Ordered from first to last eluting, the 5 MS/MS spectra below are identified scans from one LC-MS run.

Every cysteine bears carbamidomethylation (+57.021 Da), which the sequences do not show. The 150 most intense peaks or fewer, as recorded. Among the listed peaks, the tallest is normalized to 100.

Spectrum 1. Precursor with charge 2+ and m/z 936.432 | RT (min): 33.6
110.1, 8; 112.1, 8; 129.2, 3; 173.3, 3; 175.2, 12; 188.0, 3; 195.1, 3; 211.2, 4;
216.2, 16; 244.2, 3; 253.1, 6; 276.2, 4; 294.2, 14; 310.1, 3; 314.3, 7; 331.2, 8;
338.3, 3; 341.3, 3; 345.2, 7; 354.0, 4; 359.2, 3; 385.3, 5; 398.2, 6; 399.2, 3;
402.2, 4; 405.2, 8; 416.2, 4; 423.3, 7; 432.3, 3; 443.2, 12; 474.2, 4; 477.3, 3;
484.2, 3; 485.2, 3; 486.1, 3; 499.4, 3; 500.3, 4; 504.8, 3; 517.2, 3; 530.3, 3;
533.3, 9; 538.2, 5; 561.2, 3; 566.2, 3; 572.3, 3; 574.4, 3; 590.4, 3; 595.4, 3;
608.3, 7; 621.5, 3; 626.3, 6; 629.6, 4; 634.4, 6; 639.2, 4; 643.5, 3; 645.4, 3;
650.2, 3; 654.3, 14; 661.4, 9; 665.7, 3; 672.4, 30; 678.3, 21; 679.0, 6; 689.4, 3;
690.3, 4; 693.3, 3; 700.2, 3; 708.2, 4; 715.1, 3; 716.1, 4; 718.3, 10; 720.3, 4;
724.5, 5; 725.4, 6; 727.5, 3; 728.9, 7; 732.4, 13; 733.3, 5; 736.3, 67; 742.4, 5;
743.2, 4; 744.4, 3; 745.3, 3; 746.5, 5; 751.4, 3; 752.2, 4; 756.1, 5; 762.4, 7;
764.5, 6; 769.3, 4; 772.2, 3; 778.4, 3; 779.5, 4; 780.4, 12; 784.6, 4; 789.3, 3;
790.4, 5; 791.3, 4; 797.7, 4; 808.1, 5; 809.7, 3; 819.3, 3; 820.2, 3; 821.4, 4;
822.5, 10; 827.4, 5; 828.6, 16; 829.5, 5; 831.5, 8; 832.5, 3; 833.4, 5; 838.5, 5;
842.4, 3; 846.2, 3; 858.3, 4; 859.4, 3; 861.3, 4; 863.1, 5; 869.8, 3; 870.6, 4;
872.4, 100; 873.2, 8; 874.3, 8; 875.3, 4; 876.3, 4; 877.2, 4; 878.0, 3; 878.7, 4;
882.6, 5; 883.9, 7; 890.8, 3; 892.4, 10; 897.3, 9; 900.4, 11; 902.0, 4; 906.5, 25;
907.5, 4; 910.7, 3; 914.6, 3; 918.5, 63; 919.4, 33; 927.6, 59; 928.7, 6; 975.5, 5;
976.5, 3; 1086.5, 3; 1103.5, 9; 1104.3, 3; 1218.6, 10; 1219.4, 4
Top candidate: NTEATHDQNEAQTTGVR
Probability correct: 99%
Annotated peaks: 175.2 = y(1) | 331.2 = y(3) | 432.3 = y(4) | 533.3 = y(5) | 661.4 = y(6) | 732.4 = y(7) | 975.5 = y(9) | 1103.5 = y(10) | 1218.6 = y(11) | 678.3 = y(12)^2 | 216.2 = b(2) | 345.2 = b(3) | 416.2 = b(4) | 517.2 = b(5) | 654.3 = b(6) | 769.3 = b(7) | 897.3 = b(8) | 1086.5 = y(10)-NH3 | 398.2 = b(4)-H2O | 500.3 = b(5)-NH3 | 751.4 = b(7)-H2O | 626.3 = a(6) | 927.6 = precursor-H2O^2 | 110.1 = imm. H | 733.3 = y(7) isotope | 976.5 = y(9) isotope | 1219.4 = y(11) isotope

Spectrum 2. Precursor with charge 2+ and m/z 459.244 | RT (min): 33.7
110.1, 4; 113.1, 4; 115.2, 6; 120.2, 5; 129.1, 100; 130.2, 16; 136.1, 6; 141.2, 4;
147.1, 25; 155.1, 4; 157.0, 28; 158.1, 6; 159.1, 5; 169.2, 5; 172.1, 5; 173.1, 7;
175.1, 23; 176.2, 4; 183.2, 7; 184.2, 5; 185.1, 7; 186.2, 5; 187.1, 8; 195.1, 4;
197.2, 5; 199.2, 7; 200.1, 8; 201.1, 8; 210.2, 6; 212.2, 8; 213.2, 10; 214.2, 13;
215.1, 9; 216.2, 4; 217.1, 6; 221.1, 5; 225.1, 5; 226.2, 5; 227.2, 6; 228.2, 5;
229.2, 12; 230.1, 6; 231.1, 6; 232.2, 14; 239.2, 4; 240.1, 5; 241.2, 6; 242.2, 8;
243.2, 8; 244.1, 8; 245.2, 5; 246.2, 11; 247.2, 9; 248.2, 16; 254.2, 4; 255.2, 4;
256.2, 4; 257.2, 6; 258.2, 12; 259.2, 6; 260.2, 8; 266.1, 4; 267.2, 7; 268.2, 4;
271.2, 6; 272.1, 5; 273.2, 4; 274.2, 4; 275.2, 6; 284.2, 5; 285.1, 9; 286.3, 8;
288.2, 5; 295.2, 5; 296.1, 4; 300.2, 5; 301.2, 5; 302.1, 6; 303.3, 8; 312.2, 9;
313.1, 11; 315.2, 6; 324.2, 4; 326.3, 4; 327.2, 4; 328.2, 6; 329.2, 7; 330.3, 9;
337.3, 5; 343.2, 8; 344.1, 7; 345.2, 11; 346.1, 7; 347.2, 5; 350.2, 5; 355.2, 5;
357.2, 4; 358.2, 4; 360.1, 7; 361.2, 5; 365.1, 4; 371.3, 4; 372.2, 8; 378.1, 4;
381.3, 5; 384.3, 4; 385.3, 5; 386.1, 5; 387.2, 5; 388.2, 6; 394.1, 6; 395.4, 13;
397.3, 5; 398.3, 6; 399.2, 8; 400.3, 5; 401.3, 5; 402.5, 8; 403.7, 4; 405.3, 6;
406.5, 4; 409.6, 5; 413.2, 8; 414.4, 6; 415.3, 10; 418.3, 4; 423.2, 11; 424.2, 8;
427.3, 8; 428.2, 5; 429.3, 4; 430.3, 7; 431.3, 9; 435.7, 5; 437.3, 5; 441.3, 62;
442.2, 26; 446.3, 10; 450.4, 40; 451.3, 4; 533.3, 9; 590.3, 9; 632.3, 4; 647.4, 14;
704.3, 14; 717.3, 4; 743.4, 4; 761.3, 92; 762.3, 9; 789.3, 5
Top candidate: GVGGGGSTIGR
Probability correct: 99%
Annotated peaks: 175.1 = y(1) | 232.2 = y(2) | 345.2 = y(3) | 446.3 = y(4) | 533.3 = y(5) | 590.3 = y(6) | 647.4 = y(7) | 704.3 = y(8) | 761.3 = y(9) | 157.0 = b(2) | 214.2 = b(3) | 271.2 = b(4) | 385.3 = b(6) | 129.1 = a(2) | 450.4 = precursor-H2O^2 | 762.3 = y(9) isotope

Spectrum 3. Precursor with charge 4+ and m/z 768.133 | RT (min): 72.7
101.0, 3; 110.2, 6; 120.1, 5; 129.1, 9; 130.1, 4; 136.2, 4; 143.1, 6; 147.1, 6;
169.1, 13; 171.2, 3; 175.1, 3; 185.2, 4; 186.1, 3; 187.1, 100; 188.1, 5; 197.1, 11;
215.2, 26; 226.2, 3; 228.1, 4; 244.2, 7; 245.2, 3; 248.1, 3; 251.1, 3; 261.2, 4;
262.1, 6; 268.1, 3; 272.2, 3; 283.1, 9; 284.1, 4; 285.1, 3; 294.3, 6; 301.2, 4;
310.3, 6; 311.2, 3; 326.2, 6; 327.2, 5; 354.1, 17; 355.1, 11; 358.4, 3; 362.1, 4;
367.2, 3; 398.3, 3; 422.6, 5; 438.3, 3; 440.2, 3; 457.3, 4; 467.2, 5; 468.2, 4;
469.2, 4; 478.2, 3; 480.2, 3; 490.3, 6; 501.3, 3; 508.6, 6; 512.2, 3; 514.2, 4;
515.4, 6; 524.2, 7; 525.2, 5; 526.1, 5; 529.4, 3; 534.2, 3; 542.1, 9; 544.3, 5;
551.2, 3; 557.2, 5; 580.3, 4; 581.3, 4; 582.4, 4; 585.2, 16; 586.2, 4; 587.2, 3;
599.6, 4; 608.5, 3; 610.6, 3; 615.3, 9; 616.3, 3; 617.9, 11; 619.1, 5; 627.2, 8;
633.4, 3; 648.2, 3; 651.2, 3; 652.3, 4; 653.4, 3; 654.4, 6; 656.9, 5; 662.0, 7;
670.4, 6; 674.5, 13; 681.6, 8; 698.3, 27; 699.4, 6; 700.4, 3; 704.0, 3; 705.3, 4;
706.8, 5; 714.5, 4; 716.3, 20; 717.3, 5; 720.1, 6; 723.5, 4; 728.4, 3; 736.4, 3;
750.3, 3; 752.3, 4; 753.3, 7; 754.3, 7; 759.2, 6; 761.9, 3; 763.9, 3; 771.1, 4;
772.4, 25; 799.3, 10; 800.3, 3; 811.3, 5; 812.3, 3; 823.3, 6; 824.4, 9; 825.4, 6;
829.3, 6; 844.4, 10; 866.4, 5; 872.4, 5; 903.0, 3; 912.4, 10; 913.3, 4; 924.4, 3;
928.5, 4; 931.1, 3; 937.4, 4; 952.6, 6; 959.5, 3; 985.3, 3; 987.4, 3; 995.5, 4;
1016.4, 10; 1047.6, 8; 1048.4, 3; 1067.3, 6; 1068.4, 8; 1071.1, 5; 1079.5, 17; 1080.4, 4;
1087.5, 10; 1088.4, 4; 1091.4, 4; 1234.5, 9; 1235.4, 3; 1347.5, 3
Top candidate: TLADNFHIPAANM(+15.99)NPVIFAGDKPEQNTK
Probability correct: 99%
Annotated peaks: 147.1 = y(1) | 248.1 = y(2) | 362.1 = y(3) | 490.3 = y(4) | 716.3 = y(6) | 844.4 = y(7) | 959.5 = y(8) | 1016.4 = y(9) | 1087.5 = y(10) | 1234.5 = y(11) | 617.9 = y(11)^2 | 674.5 = y(12)^2 | 772.4 = y(14)^2 | 1079.5 = y(20)^2 | 215.2 = b(2) | 799.3 = b(7) | 912.4 = b(8) | 129.1 = y(1)-H2O | 698.3 = y(6)-H2O | 197.1 = b(2)-H2O | 268.1 = b(3)-H2O | 187.1 = a(2) | 120.1 = imm. F | 717.3 = y(6) isotope | 800.3 = b(7) isotope | 913.3 = b(8) isotope | 1088.4 = y(10) isotope | 1235.4 = y(11) isotope

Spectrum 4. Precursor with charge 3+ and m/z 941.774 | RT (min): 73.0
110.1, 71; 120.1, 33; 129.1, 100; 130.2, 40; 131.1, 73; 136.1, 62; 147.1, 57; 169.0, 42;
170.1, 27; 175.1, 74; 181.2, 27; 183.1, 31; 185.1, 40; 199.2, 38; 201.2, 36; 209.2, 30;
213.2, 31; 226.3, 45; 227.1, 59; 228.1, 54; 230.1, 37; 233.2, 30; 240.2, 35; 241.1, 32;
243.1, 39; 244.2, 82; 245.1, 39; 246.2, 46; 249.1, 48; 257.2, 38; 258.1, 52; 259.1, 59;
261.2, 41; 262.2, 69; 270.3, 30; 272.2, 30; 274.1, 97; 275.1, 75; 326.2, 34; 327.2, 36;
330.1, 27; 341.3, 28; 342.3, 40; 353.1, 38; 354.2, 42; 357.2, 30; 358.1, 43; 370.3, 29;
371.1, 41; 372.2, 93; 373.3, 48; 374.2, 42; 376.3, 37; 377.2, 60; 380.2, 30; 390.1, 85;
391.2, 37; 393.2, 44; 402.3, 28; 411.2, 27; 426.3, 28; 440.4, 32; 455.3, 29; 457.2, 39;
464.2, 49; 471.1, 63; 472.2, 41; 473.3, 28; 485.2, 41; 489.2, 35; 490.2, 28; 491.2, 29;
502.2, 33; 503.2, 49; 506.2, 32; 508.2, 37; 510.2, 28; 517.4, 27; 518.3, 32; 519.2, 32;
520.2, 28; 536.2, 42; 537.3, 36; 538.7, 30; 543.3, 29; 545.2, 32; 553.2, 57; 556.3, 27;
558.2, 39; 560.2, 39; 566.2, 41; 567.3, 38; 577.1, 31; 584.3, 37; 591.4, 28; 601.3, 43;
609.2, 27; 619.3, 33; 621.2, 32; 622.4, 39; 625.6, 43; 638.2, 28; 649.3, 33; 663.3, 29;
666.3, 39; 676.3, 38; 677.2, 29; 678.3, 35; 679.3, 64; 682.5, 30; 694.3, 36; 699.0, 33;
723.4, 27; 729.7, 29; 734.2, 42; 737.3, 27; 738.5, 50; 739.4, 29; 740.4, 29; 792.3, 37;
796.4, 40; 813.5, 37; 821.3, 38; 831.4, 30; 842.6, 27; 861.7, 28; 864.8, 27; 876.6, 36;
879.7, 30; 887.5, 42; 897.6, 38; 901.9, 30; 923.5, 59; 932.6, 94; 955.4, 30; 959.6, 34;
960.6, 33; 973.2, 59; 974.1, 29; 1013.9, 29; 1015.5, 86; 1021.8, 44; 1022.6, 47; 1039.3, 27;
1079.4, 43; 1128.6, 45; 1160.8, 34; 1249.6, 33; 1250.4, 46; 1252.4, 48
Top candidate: ICNDYIVNEQHAISACLGYHGYPK as its M+1 isotope
Probability correct: 90%
Annotated peaks: 147.1 = y(1) | 244.2 = y(2) | 464.2 = y(4) | 601.3 = y(5) | 821.3 = y(7) | 411.2 = y(7)^2 | 1252.4 = y(11) | 973.2 = y(17)^2 | 1022.6 = y(18)^2 | 1160.8 = y(20)^2 | 274.1 = b(2) | 503.2 = b(4) | 666.3 = b(5) | 1249.6 = b(10) | 729.7 = b(12)^2 | 864.8 = b(15)^2 | 842.6 = y(15)-H2O^2 | 370.3 = b(3)-H2O | 246.2 = a(2) | 638.2 = a(5) | 110.1 = imm. H | 136.1 = imm. Y

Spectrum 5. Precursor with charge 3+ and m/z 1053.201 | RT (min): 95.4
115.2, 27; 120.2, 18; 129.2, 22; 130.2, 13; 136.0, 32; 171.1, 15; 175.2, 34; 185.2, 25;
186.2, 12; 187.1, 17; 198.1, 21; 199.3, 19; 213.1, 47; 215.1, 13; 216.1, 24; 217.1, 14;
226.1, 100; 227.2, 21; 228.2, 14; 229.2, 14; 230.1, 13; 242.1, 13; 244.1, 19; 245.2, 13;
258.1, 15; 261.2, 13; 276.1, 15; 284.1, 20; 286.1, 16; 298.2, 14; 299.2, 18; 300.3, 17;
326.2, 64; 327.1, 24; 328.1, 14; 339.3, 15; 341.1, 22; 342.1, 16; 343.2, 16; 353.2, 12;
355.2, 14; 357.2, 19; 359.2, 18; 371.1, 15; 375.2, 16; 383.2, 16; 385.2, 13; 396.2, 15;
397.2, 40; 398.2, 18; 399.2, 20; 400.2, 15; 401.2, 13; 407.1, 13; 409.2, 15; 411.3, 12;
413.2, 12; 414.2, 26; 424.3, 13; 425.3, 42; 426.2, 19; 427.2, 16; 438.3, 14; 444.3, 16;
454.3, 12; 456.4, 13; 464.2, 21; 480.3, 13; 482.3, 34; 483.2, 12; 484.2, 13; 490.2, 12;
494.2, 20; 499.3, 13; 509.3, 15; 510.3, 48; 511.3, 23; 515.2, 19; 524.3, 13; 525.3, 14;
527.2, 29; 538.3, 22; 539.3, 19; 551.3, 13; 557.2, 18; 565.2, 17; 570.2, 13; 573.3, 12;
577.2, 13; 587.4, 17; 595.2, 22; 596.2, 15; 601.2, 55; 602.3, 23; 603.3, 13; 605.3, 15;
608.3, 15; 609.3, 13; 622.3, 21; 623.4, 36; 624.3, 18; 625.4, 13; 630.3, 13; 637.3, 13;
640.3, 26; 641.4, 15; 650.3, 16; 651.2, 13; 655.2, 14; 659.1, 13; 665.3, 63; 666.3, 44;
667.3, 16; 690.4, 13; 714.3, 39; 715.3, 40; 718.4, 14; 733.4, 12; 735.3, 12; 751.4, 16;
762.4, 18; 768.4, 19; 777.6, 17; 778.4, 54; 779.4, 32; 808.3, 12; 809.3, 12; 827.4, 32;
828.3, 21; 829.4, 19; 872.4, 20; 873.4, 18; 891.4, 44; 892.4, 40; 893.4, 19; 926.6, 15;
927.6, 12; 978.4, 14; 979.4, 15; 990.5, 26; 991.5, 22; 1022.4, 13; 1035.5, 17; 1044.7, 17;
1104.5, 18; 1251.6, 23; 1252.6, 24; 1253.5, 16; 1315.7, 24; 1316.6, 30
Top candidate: QGIDLIQGYDASQLDPQPDLVIIGNAM(+15.99)TR
Probability correct: 99%
Annotated peaks: 175.2 = y(1) | 276.1 = y(2) | 494.2 = y(4) | 608.3 = y(5) | 665.3 = y(6) | 778.4 = y(7) | 891.4 = y(8) | 990.5 = y(9) | 1315.7 = y(12) | 1316.6 = y(24)^2 | 299.2 = b(3) | 414.2 = b(4) | 527.2 = b(5) | 640.3 = b(6) | 768.4 = b(7) | 397.2 = b(4)-NH3 | 622.3 = b(6)-H2O | 136.0 = imm. Y | 779.4 = y(7) isotope

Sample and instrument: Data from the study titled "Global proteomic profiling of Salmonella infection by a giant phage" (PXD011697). Sample from Salmonella phage SPN3US. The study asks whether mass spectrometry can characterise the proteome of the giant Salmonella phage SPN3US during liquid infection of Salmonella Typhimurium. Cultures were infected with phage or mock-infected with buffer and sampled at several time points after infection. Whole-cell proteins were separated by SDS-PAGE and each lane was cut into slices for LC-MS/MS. Sample conditions: material: cells; medium: M9CA medium with glucose. Digestion was done with trypsin. The experiment used Orbitrap Fusion Lumos as its mass spectrometer. MS2 resolution: low (0.5 m/z tolerance).